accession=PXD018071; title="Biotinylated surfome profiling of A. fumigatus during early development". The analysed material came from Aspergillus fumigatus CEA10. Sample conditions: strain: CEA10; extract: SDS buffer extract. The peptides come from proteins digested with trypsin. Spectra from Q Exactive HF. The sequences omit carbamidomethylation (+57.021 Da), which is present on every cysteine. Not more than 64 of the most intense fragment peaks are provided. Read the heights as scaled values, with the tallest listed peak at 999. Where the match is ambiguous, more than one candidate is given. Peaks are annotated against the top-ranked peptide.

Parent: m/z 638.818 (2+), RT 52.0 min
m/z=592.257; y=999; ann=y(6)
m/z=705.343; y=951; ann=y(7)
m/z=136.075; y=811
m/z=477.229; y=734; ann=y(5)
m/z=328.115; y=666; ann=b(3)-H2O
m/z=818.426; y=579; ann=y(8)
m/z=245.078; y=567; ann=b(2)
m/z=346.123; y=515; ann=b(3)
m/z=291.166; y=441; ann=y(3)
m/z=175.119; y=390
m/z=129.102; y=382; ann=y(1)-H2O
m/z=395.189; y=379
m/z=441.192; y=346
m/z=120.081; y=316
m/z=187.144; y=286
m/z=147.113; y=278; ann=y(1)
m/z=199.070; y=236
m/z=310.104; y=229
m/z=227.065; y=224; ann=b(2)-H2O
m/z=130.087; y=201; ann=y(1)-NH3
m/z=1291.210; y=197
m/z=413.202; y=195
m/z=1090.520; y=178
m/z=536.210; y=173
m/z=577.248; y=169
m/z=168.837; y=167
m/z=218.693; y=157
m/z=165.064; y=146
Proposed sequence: EDTIILN(+0.98)GEGSK (prob. 99%)
PTMs: deamidation on N7
Chemical formula: C53H89N13O23
Bonds covered: 8 of 11
Observed mass: 1275.621 Da